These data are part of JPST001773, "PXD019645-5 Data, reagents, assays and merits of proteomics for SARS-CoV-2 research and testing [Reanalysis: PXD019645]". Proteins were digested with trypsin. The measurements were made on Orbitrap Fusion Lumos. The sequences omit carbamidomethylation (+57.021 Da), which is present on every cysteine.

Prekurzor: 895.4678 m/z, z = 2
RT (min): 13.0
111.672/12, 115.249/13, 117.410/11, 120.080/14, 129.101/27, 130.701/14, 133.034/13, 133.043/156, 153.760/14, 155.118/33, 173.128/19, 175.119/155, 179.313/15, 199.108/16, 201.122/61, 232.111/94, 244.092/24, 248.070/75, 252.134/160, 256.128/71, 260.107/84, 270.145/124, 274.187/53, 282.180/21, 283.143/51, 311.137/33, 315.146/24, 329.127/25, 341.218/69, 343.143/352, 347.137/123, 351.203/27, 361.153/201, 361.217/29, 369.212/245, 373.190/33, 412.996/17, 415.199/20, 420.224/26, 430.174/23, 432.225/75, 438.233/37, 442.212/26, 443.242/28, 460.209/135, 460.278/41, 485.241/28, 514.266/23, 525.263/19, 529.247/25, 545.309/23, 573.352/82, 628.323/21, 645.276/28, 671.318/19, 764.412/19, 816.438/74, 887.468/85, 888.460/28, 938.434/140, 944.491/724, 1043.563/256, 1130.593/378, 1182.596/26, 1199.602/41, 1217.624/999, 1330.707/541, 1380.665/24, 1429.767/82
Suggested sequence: LSCVISSVGANEIWVR
Probability correct: 0.99
Formula: C78H128N22O24S | Theoretical neutral mass: 1788.9193 Da | Mass error: +1.0 ppm | Share of listed intensity explained: 72% | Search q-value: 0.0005 | Order not fixed by the main ion series: L1-S2, N11-E12, I13-W14
Ions assigned: 175.119 (y1 +R) | 274.187 (y2 +V) | 573.352 (y4 +IW) | 816.438 (y6 +NE) | 887.468 (y7 +A) | 944.491 (y8 +G) | 1043.563 (y9 +V) | 1130.593 (y10 +S) | 1217.624 (y11 +S) | 1330.707 (y12 +I) | 1429.767 (y13 +V) | 201.122 (b2 +LS) | 361.153 (b3 +C) | 443.242 (y3-17) | 343.143 (b3-18) | 442.212 (b4-18) | 173.128 (a2) | 232.111 (int CV-28) | 244.092 (int NE) | 248.070 (int SC) | 260.107 (int CV) | 329.127 (int SCV-18) | 347.137 (int SCV) | 373.190 (int CVI) | 133.043 (C(cam) immonium)